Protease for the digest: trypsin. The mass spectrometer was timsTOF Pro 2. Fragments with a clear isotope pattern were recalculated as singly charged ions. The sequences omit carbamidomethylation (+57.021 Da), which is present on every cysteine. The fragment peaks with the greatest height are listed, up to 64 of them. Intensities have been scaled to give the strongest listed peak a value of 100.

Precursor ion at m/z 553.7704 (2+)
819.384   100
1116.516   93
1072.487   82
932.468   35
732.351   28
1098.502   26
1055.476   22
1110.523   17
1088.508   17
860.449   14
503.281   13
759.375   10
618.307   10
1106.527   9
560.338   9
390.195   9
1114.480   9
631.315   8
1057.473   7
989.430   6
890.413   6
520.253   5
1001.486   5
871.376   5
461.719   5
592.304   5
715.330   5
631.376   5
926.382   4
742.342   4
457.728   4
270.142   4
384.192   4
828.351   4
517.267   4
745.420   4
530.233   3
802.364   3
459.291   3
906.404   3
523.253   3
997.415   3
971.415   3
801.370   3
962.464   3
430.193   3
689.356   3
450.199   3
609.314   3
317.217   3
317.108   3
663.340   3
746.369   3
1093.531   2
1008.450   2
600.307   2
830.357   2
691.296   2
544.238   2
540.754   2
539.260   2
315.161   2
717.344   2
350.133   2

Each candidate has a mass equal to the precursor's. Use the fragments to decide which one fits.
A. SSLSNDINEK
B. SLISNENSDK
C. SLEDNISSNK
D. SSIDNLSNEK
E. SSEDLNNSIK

A, sequence SSLSNDINEK.

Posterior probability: 0.99
Fragment matches:
b3-H2O+: 270.142
SND internal: 317.108
y3+: 390.195
LSND internal: 430.193
y8-H2O++: 457.728
y4+: 503.281
y5-H2O+: 600.307
y5+: 618.307
y6-NH3+: 715.330
b7+: 717.344
y6+: 732.351
y7-H2O+: 801.370
y7-NH3+: 802.364
y7+: 819.384
y8+: 932.468
y9-H2O+: 1001.486
p+: 1106.527